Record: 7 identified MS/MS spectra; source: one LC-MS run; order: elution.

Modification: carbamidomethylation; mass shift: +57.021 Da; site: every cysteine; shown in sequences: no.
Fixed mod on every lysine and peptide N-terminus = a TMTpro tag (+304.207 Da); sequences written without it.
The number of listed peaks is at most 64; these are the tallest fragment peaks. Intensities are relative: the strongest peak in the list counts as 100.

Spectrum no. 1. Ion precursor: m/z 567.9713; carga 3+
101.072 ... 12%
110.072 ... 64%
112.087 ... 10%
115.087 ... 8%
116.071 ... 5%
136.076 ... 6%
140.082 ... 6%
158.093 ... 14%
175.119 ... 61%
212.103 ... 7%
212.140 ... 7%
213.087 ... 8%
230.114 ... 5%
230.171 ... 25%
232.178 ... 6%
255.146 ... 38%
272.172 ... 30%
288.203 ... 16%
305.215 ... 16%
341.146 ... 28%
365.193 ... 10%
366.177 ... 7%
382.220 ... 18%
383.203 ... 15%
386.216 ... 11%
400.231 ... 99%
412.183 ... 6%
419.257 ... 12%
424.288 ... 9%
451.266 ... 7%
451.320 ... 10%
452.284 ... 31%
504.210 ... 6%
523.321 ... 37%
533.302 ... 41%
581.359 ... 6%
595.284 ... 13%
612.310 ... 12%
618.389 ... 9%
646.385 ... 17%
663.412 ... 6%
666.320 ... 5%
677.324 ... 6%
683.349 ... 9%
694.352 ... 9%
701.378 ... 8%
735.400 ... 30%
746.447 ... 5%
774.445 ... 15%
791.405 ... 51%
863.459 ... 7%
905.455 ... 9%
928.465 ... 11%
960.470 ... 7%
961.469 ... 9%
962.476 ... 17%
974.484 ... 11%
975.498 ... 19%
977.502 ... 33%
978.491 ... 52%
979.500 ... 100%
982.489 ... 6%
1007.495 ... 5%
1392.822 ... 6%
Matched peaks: 175.12 -> y1 | 288.20 -> y2 | 451.27 -> y3 | 694.35 -> y5 | 791.41 -> y6 | 928.47 -> y7 | 419.26 -> b1 | 533.30 -> b2 | 646.39 -> b3 | 774.45 -> b4 | 158.09 -> y1-NH3 | 677.32 -> y5-NH3 | 618.39 -> a3 | 746.45 -> a4 | 341.15 -> int PNE | 504.21 -> int PNEY | 101.07 -> imm. Q | 110.07 -> imm. H | 112.09 -> imm. R-NH3 | 136.08 -> imm. Y | 305.22 -> intact tag
Likeliest peptide: NNLQHPNEYIR
Certainty: 99%
Share of listed intensity explained: 35%
Probably mixed in: FAPDQPR (2+), giving 272.17 -> y2 | 400.23 -> y3 | 523.32 -> b2 | 612.31 -> y5 | 683.35 -> y6 | 735.40 -> b4 | 863.46 -> b5

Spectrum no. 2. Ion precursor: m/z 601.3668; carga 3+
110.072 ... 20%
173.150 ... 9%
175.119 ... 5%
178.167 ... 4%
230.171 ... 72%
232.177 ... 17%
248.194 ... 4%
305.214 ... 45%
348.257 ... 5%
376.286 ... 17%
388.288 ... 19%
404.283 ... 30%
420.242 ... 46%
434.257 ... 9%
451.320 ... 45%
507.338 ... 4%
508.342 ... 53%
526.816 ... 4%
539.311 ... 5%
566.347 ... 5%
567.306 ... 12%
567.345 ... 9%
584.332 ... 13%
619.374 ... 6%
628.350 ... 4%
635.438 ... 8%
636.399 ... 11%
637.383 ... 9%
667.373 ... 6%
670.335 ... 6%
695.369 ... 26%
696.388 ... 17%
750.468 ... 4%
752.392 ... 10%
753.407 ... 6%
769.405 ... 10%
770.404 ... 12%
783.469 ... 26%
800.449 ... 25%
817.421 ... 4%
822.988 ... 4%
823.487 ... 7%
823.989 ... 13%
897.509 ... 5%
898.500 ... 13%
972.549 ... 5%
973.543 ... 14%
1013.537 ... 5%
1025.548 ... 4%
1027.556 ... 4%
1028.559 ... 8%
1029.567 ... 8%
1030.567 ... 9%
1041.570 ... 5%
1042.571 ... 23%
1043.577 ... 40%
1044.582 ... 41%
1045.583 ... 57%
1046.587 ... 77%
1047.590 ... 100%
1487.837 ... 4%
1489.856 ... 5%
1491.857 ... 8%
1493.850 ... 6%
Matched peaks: 451.32 -> y1 | 635.44 -> y3 | 750.47 -> y4 | 434.26 -> b1 | 526.82 -> b4^2 | 584.33 -> b5^2 | 305.21 -> intact tag
Likeliest peptide: EKADDAIK
Certainty: 90%
Share of listed intensity explained: 12%

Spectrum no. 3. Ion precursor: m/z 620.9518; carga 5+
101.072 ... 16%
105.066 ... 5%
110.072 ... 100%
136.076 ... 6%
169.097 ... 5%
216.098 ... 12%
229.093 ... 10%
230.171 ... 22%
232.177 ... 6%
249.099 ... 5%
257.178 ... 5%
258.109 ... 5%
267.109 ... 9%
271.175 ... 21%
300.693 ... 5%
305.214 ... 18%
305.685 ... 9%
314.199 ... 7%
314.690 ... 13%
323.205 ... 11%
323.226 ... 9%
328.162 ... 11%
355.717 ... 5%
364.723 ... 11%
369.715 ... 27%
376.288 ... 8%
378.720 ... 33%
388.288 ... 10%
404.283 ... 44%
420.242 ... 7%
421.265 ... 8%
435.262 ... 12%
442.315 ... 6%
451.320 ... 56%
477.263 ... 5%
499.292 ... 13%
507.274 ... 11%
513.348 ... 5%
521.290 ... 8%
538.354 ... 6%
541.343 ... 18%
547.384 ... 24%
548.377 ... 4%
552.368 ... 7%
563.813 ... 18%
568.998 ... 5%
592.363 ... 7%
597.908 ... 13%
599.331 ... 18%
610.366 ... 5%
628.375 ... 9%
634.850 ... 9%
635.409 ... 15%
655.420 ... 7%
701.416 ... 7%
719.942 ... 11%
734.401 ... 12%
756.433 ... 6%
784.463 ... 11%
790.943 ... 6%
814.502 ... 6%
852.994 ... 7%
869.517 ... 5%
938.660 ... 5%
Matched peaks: 451.32 -> y1 | 442.32 -> y2^2 | 547.38 -> y4^2 | 597.91 -> y5^2 | 655.42 -> y6^2 | 719.94 -> y7^2 | 784.46 -> y8^2 | 852.99 -> y9^2 | 569.00 -> y9^3 | 404.28 -> b1 | 541.34 -> b2 | 271.18 -> b2^2 | 628.38 -> b3 | 314.69 -> b3^2 | 756.43 -> b4 | 378.72 -> b4^2 | 869.52 -> b5 | 435.26 -> b5^2 | 499.29 -> b6^2 | 563.81 -> b7^2 | 599.33 -> b8^2 | 634.85 -> b9^2 | 610.37 -> b3-H2O | 305.69 -> b3-H2O^2 | 369.72 -> b4-H2O^2 | 376.29 -> a1 | 513.35 -> a2 | 216.10 -> int SQ | 249.10 -> int HE-H2O | 258.11 -> int QE | 267.11 -> int HE | 101.07 -> imm. Q | 110.07 -> imm. H | 305.21 -> intact tag
Likeliest peptide: VHSQIQEAAQHEEDTPLKK
Certainty: 99%
Share of listed intensity explained: 71%

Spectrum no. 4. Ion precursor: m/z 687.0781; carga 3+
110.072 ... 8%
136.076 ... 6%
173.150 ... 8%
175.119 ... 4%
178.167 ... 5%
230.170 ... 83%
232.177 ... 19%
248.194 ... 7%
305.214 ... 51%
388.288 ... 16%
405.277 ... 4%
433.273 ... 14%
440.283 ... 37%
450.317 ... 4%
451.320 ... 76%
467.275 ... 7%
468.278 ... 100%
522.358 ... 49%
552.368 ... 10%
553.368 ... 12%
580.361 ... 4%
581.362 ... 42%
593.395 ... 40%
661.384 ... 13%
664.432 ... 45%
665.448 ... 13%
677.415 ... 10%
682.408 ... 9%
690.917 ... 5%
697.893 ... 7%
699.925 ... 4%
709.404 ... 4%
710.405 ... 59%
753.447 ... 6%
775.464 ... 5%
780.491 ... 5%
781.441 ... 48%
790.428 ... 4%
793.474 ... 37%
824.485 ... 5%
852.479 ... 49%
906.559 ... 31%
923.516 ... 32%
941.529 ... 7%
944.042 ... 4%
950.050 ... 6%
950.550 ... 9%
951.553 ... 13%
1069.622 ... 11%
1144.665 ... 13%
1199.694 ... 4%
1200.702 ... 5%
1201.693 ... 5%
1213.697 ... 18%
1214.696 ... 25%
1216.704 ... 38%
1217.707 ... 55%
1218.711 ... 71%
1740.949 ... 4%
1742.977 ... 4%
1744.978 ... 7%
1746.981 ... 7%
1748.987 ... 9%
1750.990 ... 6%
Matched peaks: 451.32 -> y1 | 552.37 -> y2 | 665.45 -> y3 | 699.93 -> y7^2 | 433.27 -> b1 | 661.38 -> b3 | 790.43 -> b4 | 697.89 -> b7^2 | 690.92 -> y7-H2O^2 | 405.28 -> a1 | 305.21 -> intact tag
Likeliest peptide: QLDEGKDLTK
Certainty: 90%
Share of listed intensity explained: 15%
Probably mixed in: YIEAAAK (2+), giving 522.36 -> y2 | 581.36 -> b2 | 593.40 -> y3 | 664.43 -> y4 | 710.41 -> b3 | 781.44 -> b4 | 793.47 -> y5 | 852.48 -> b5 | 906.56 -> y6 | 923.52 -> b6

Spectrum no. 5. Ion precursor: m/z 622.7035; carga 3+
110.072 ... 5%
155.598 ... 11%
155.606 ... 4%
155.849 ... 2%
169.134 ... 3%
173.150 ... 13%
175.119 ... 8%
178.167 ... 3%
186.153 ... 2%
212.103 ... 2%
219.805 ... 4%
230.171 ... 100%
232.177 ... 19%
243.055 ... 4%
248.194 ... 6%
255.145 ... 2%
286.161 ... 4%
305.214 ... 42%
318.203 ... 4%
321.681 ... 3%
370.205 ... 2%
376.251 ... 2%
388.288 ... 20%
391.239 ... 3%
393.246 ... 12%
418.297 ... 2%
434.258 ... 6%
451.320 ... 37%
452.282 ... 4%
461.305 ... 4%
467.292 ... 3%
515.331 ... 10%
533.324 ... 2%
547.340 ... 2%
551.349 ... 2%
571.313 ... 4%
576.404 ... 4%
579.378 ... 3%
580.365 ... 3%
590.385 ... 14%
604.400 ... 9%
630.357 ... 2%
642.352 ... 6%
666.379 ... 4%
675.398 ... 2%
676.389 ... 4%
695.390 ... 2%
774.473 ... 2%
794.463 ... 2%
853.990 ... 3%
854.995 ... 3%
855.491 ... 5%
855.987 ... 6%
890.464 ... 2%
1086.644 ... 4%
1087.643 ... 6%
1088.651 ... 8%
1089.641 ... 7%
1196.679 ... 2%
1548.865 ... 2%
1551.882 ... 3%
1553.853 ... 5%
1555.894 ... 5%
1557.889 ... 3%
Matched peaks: 175.12 -> y1 | 515.33 -> y4 | 630.36 -> y5 | 376.25 -> b1 | 676.39 -> b7^2 | 305.21 -> intact tag
Likeliest peptide: AGLKEEDVLQR
Certainty: 90%
Share of listed intensity explained: 14%

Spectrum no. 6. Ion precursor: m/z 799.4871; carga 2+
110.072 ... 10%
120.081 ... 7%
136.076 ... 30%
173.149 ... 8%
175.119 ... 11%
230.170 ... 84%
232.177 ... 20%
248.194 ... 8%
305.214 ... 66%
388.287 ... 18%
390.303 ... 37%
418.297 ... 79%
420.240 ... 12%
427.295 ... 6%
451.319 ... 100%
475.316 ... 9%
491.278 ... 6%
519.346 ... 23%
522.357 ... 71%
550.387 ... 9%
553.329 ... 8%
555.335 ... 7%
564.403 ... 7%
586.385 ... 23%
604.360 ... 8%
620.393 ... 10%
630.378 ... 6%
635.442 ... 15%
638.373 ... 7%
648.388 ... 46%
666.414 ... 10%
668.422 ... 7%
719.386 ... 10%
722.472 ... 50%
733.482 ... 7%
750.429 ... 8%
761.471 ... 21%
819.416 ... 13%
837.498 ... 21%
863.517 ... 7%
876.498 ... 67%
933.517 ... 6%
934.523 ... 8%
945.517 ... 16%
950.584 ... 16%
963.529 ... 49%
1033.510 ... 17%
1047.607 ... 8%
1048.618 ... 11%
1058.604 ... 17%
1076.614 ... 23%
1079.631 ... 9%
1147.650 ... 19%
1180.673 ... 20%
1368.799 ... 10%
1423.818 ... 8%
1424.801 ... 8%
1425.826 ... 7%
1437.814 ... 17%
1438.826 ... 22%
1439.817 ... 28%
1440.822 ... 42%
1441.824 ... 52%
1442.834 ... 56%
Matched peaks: 451.32 -> y1 | 522.36 -> y2 | 635.44 -> y3 | 722.47 -> y4 | 837.50 -> y5 | 950.58 -> y6 | 1079.63 -> y7 | 1180.67 -> y8 | 418.30 -> b1 | 519.35 -> b2 | 648.39 -> b3 | 761.47 -> b4 | 876.50 -> b5 | 963.53 -> b6 | 1076.61 -> b7 | 1147.65 -> b8 | 630.38 -> b3-H2O | 945.52 -> b6-H2O | 1058.60 -> b7-H2O | 390.30 -> a1 | 620.39 -> a3 | 1048.62 -> a7 | 305.21 -> intact tag
Likeliest peptide: LTELDSIAK
Certainty: 99%
Share of listed intensity explained: 55%

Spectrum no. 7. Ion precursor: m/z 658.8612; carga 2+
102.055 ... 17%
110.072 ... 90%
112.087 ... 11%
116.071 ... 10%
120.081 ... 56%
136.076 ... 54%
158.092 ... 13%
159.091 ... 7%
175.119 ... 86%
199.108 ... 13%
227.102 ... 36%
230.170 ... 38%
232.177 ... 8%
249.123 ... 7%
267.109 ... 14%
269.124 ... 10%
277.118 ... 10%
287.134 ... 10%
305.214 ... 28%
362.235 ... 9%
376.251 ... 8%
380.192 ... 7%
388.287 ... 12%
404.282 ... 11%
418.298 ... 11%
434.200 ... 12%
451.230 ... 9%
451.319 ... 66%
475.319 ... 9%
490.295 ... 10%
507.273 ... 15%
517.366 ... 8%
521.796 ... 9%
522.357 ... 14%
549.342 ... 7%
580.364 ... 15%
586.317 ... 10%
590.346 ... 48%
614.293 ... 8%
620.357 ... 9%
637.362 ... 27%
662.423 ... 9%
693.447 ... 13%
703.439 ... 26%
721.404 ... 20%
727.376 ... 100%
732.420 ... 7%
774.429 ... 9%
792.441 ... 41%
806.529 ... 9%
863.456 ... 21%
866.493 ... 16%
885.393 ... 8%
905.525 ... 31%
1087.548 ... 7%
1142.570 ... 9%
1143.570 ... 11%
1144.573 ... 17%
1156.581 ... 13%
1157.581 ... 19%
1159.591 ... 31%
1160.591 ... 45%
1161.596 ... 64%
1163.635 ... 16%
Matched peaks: 175.12 -> y1 | 451.23 -> y3 | 614.29 -> y4 | 727.38 -> y5 | 362.24 -> b1 | 475.32 -> b2 | 590.35 -> b3 | 866.49 -> b5 | 158.09 -> y1-NH3 | 287.13 -> y2-NH3 | 434.20 -> y3-NH3 | 102.06 -> imm. E | 112.09 -> imm. R-NH3 | 120.08 -> imm. F | 136.08 -> imm. Y | 305.21 -> intact tag
Likeliest peptide: GIDLYFER
Certainty: 99%
Share of listed intensity explained: 35%

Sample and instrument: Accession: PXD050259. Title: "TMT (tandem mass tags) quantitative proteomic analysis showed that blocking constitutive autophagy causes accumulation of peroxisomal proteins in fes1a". The sample was obtained from Arabidopsis thaliana. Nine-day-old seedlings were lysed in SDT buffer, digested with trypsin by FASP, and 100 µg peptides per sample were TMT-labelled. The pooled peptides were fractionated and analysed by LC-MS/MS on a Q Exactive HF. Conditions of this sample: material: seedlings; medium: MS solid medium. Proteins were proteolysed with trypsin. Spectra from Q Exactive HF, fragmentation method HCD.